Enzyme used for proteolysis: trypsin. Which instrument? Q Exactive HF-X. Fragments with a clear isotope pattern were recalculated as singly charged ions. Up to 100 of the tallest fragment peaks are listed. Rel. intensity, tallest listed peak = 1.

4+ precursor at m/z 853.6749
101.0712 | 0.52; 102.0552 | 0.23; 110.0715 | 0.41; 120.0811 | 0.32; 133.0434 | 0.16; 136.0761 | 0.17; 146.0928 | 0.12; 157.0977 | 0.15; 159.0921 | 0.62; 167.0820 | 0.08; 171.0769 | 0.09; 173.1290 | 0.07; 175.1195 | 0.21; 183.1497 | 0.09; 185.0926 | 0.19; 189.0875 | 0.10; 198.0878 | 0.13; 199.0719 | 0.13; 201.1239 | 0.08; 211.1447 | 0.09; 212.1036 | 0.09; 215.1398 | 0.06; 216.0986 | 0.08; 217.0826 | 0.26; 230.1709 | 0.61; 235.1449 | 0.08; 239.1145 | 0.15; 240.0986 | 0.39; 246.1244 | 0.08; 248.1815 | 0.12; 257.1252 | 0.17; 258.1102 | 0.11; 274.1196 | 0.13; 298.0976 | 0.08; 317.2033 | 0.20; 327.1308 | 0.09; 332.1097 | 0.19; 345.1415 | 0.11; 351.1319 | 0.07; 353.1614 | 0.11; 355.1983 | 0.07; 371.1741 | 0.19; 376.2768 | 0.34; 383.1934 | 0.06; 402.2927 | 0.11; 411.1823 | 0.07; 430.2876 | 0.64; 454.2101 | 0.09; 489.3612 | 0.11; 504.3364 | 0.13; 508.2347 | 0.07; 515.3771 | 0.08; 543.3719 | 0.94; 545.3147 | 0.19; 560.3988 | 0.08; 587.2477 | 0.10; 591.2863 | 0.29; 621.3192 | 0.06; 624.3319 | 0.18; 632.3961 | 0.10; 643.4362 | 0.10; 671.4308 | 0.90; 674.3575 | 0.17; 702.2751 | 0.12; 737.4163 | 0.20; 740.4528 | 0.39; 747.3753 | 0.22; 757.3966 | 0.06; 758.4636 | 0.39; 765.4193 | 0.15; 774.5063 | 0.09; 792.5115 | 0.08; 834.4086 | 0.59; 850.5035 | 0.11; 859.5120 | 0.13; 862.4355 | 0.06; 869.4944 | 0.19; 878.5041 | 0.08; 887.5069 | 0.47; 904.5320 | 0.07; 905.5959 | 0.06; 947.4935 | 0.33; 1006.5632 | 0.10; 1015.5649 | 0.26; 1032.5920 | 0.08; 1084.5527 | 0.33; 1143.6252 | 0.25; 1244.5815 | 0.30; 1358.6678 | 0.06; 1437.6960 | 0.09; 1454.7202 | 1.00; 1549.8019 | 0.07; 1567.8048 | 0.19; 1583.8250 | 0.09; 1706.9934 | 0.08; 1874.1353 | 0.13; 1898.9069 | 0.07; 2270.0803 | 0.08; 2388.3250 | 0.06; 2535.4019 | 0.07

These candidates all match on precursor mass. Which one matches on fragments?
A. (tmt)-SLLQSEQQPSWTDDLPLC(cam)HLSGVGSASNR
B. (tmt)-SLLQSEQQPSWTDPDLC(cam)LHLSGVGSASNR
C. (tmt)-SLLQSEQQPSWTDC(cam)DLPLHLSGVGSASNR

A; (tmt)-SLLQSEQQPSWTDDLPLC(cam)HLSGVGSASNR. Matched b and y fragment ions: 18 for A, 15 for B and 15 for C.

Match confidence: 0.99
Ions assigned:
m/z 175.1195: y1
m/z 591.2863: y6
m/z 747.3753: y8
m/z 834.4086: y9
m/z 947.4935: y10
m/z 1084.5527: y11
m/z 1244.5815: y12
m/z 1454.7202: y14
m/z 1567.8048: y15
m/z 1898.9069: y18
m/z 317.2033: b1
m/z 430.2876: b2
m/z 543.3719: b3
m/z 671.4308: b4
m/z 758.4636: b5
m/z 887.5069: b6
m/z 1015.5649: b7
m/z 1143.6252: b8
m/z 1437.6960: y14-NH3
m/z 1549.8019: y15-H2O
m/z 740.4528: b5-H2O
m/z 869.4944: b6-H2O
m/z 402.2927: a2
m/z 515.3771: a3
m/z 643.4362: a4
m/z 859.5120: a6
m/z 157.0977: internal-GV
m/z 167.0820: internal-PS-H2O
m/z 173.1290: internal-LS-CO
m/z 183.1497: internal-LP-CO
m/z 185.0926: internal-PS
m/z 189.0875: internal-SE-CO
m/z 198.0878: internal-QS-H2O
m/z 199.0719: internal-SE-H2O
m/z 201.1239: internal-LS
m/z 211.1447: internal-LP
m/z 216.0986: internal-QS
m/z 217.0826: internal-SE
m/z 240.0986: internal-EQ-H2O
m/z 246.1244: internal-SW-CO
m/z 257.1252: internal-QQ
m/z 258.1102: internal-EQ
m/z 274.1196: internal-SW
m/z 298.0976: internal-C(cam)H
m/z 327.1308: internal-QSE-H2O
m/z 332.1097: internal-TDD
m/z 345.1415: internal-QSE
m/z 353.1614: internal-PSW-H2O
m/z 371.1741: internal-PSW
m/z 411.1823: internal-LC(cam)H
m/z 508.2347: internal-PLC(cam)H
m/z 587.2477: internal-PSWTD
m/z 621.3192: internal-PLC(cam)HL
m/z 702.2751: internal-PSWTDD
m/z 101.0712: immonium Q
m/z 102.0552: immonium E
m/z 110.0715: immonium H
m/z 133.0434: immonium C(cam)
m/z 159.0921: immonium W
m/z 230.1709: cleaved tag